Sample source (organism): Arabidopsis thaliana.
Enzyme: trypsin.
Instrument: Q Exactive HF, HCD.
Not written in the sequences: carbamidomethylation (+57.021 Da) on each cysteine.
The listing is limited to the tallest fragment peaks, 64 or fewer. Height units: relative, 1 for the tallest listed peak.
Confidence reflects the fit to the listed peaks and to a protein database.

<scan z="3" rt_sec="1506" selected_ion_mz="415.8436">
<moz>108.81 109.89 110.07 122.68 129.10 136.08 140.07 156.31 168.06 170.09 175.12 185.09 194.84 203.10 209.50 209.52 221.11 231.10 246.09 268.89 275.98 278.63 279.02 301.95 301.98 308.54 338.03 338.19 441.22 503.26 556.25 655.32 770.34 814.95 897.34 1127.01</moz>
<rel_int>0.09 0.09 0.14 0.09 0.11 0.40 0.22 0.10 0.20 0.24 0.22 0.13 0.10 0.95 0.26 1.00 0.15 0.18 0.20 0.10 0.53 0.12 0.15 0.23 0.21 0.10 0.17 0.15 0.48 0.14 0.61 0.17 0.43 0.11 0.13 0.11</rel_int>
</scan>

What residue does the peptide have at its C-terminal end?
Arginine, written R.

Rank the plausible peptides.
TENMDVDHER - 99%

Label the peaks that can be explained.
203.10: a2
556.25: y4
441.22: y3
770.34: y6
175.12: y1
231.10: b2
655.32: y5
221.11: y3^2
110.07: imm(H)
278.63: y4^2

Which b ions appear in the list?
b2.